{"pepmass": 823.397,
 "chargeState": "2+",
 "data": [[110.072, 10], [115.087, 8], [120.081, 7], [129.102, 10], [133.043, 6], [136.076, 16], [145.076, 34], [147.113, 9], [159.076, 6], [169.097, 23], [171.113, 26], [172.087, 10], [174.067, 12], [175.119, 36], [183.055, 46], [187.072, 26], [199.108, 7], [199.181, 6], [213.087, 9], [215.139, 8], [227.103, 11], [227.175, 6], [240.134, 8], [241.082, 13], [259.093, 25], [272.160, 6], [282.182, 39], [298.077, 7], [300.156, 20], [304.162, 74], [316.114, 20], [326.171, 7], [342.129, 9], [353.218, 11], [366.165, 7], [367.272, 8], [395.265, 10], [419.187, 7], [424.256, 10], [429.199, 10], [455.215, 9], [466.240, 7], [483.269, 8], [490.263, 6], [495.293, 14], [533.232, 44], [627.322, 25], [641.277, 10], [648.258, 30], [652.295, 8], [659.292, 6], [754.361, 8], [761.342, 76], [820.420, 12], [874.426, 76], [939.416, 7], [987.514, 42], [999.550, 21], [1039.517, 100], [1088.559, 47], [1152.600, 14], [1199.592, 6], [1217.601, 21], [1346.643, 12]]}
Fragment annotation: y1 +R (175.12); y2 +E (304.16); y3 +D (419.19); y4 +N (533.23); y5 +D (648.26); y6 +L (761.34); y7 +I (874.43); y8 +L (987.51); y9 +T (1088.56); y10 +E (1217.60); y11 +E (1346.64); b2 +LG (171.11); b3 +E (300.16); b4 +E (429.20); b6 +ET (659.29); y10-H2O (1199.59); b6-H2O (641.28); b7-H2O (754.36); a3 (272.16); internal-GE-CO (159.08); internal-GE (187.07); internal-LI-CO (199.18); internal-TL (215.14); internal-LI (227.18); internal-EE-H2O (241.08); internal-EE (259.09); internal-GEE (316.11)
Hits:
1) LGEEETLILDNDER | 99%
Modified residues: none; Elemental formula: C68H112N18O29; Backbone bonds with an ion: 12 of 13; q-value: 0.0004; Observed mass: 1644.779 Da

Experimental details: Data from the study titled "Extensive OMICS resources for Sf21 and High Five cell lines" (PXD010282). The study covers Spodoptera frugiperda and Trichoplusia ni. Sample details: strain: Sf21; material: cells; extract: tryptic peptides, high pH reversed-phase prefractionated; method: MaxQuant Andromeda peak list, HCD FTMS. Enzymatic digestion was performed using trypsin. Where isotope peaks gave a fragment's charge, it was converted to its singly charged m/z.